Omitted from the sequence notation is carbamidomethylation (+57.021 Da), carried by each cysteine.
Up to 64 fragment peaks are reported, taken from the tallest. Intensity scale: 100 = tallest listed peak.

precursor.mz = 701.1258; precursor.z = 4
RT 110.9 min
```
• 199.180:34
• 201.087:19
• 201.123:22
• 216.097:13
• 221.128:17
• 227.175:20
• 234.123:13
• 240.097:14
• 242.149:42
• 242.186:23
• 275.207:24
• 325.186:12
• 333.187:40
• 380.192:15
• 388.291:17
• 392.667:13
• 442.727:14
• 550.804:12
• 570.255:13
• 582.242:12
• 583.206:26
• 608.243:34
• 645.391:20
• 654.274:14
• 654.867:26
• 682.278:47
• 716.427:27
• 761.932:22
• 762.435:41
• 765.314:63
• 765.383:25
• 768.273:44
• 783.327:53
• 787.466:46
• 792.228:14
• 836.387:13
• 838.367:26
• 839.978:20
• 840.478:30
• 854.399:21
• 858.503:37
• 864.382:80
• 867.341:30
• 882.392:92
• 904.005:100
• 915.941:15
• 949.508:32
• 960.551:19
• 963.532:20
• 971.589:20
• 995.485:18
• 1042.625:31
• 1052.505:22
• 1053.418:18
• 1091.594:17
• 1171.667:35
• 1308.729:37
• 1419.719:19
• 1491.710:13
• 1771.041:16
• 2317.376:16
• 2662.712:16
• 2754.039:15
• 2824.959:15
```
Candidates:
1. TNDDHVTVIGAGVTLHEALAAAEQLKK | very strong
Modifications: none
Calculated mass: 2800.4719 Da
Error: +0.8 ppm
Bonds covered: 19 of 26
Residues the ladder does not order: T1-N2, D3-H5, G12-V13, T14-L15, E23-Q24
Fragment ions: y2+ (275.207) | y3+ (388.291) | y5+ (645.391) | y6+ (716.427) | y7+ (787.466) | y8+ (858.503) | y9+ (971.589) | y10+ (1042.625) | y11+ (1171.667) | y12+ (1308.729) | y12++ (654.867) | y14++ (761.932) | y16++ (839.978) | y18++ (904.005) | y19++ (960.551) | b2+ (216.097) | b5+ (583.206) | b6+ (682.278) | b7+ (783.327) | b8+ (882.392) | b9+ (995.485) | b10+ (1052.505) | b7-H2O+ (765.314) | b8-H2O+ (864.382) | a8+ (854.399) | int. EA (201.087) | int. VT (201.123) | int. QL (242.149) | int. LK (242.186) | int. LHE (380.192) | y14++ M+1 (762.435) | y16++ M+1 (840.478)

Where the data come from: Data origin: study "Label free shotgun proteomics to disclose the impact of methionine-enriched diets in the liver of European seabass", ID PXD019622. The biological material was derived from Dicentrarchus labrax. Recorded for this sample: material: liver; time: 85 days of feeding. Enzyme: trypsin. Measured on Q Exactive.